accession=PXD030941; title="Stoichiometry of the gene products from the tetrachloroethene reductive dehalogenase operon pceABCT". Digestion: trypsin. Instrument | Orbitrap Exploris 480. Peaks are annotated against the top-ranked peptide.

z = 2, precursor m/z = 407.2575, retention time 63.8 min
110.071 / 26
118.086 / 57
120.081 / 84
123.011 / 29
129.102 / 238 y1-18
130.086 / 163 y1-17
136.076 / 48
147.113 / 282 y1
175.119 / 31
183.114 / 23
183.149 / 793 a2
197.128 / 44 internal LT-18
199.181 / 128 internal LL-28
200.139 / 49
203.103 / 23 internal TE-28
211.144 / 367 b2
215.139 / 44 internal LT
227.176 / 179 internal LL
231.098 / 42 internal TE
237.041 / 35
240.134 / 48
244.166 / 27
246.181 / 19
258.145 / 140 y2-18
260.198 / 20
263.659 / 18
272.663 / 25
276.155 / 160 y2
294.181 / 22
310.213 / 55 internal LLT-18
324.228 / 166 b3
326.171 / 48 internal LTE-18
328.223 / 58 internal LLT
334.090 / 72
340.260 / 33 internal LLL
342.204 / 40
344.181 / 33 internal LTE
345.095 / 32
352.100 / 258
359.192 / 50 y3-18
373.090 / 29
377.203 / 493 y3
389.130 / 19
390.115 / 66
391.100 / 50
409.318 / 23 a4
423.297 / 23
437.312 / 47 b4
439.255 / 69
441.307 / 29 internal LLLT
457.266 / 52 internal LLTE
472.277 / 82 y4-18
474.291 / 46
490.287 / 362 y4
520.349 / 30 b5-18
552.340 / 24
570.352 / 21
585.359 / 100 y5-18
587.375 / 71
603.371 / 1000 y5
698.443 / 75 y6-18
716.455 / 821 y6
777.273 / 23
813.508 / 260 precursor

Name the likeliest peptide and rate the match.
{"PLLLTEK": 0.99}

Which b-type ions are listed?
b2, b3 and b4.

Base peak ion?
m/z 603.371, ion y5, the last 5 residues (LLTEK), charge 1+.

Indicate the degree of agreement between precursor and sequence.
Calculated m/z: 407.2577; error: -0.4 ppm.